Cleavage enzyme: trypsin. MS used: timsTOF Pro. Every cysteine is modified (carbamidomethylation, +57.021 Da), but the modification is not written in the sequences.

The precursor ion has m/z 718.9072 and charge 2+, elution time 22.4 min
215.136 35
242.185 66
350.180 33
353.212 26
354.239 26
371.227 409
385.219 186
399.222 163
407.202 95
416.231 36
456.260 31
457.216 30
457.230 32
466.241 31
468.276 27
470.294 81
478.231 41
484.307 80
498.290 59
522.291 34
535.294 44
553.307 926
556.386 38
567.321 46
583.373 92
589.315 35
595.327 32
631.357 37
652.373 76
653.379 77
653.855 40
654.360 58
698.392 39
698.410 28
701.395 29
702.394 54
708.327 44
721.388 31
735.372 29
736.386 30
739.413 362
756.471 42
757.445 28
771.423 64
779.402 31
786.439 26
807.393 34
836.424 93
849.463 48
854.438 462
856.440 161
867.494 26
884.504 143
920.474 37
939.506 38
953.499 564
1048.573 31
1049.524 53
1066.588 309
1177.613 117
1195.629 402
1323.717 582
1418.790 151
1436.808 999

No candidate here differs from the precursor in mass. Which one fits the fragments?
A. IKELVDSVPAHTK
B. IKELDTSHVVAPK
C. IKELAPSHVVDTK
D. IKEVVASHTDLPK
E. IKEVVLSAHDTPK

Candidate A.

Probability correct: 0.99
Peak assignments:
* 385.219 = y3
* 456.260 = y4
* 553.307 = y5
* 652.373 = y6
* 739.413 = y7
* 854.438 = y8
* 953.499 = y9
* 1066.588 = y10
* 1195.629 = y11
* 1323.717 = y12
* 242.185 = b2
* 371.227 = b3
* 484.307 = b4
* 583.373 = b5
* 698.410 = b6
* 884.504 = b8
* 595.327 = b11++
* 535.294 = y5-H2O
* 721.388 = y7-H2O
* 836.424 = y8-H2O
* 1048.573 = y10-H2O
* 1177.613 = y11-H2O
* 589.315 = y11-H2O++
* 653.855 = y12-NH3++
* 353.212 = b3-H2O
* 867.494 = b8-NH3
* 1436.808 = p
* 407.202 = PAHT internal
* 457.230 = ELVD internal
* 470.294 = KELV internal
* 654.360 = y12-NH3++ iso1